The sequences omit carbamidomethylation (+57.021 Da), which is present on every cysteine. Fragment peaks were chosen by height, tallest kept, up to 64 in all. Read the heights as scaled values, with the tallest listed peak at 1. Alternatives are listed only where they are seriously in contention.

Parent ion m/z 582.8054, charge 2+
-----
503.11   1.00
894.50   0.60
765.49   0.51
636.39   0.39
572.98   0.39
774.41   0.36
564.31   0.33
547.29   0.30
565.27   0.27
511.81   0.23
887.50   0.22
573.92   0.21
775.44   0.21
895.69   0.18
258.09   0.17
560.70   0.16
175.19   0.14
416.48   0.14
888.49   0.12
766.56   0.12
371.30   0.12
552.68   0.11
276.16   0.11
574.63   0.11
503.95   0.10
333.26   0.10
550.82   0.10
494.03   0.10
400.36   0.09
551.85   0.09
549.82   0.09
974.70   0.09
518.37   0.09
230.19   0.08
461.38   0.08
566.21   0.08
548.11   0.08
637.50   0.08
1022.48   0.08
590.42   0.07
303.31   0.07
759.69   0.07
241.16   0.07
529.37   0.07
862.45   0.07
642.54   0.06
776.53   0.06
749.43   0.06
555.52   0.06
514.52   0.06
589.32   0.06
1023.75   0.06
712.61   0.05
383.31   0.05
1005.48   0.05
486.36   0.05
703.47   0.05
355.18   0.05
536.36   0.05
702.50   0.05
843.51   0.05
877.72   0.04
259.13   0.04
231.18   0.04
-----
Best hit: unassigned
Measured neutral mass: 1163.596 Da

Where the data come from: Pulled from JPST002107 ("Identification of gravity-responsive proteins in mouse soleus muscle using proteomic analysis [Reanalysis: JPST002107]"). Sample: Mus musculus. The protease here was trypsin. Peptides were fragmented with CID and the spectra were recorded on LTQ Orbitrap Elite. Fragment m/z values are accurate only to about 0.5.